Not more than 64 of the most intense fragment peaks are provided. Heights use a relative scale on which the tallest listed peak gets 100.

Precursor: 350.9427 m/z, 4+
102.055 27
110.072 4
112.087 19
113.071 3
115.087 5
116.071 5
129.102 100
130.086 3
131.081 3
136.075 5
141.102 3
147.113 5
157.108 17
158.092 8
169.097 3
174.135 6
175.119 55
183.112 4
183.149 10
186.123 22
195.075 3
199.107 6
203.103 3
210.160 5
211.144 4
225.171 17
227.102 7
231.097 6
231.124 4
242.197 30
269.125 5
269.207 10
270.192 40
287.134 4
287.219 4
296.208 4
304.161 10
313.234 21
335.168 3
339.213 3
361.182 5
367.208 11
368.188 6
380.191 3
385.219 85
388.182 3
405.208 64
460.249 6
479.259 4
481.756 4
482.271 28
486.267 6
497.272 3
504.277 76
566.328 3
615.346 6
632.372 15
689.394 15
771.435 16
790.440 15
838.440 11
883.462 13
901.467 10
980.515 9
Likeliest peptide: RIDPETGKVTER - 99%
Formula: C58H101N19O21
Error: -0.2 ppm
Backbone bonds with an ion: 10 of 11
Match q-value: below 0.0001
Neutral mass: 1399.742 Da
Order taken from the database: R1-I2
Peak annotations:
ion	m/z
y1	175.119
y2	304.161
y3	405.208
y4	504.277
y5	632.372
y6	689.394
y7	790.440
y8++	460.249
b2	270.192
b3	385.219
b4	482.271
y1-H2O	157.108
y1-NH3	158.092
y2-NH3	287.134
y3-NH3	388.182
y4-H2O	486.267
y5-NH3	615.346
y8-H2O	901.467
b3-H2O	367.208
b3-NH3	368.188
a2	242.197
internal GK	186.123
internal PE-CO	199.107
internal ET-CO	203.103
internal PE	227.102
internal ET	231.097
imm. E	102.055
imm. R-NH3	112.087

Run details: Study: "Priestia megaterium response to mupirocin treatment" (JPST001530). The origin of the sample is Priestia megaterium NBRC 15308 = ATCC 14581. The digestion used trypsin. The instrument in this experiment was Q Exactive.